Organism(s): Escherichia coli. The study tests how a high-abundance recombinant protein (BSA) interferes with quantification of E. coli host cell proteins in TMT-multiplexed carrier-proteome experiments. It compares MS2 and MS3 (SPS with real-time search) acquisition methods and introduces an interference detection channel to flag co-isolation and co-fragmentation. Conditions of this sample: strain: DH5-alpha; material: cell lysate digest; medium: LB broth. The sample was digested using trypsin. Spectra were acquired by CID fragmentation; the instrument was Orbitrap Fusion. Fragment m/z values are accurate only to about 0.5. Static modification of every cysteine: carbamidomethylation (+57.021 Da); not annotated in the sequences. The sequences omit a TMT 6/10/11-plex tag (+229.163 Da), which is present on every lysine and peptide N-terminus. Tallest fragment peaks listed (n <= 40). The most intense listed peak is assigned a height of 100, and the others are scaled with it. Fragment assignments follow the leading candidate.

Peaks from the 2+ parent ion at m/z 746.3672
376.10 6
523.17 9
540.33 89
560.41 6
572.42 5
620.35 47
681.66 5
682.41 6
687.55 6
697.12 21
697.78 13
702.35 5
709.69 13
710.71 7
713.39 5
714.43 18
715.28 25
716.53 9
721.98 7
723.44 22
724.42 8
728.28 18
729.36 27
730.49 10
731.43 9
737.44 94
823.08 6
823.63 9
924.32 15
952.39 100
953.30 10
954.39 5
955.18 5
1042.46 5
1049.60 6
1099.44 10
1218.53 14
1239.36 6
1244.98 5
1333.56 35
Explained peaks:
540.33: y5
1042.46: y9
1099.44: y10 +G
823.63: b5
952.39: b6 +E
1049.60: b7 +P
523.17: y5-NH3
560.41: b3-H2O
737.44: parent-H2O^2
953.30: b6 13C
Likeliest peptide: YGQMNEPPGNR (prob. 0.99)
Modified residues: only the fixed ones
Chemical formula: C60[13C]4H99N18[15N]O20S
Theoretical neutral mass: 1490.7139 Da
Intensity explained: 47%
Cleavages seen: 5 of 10
Neutral mass: 1490.720 Da
Specificity: one end was not made by the enzyme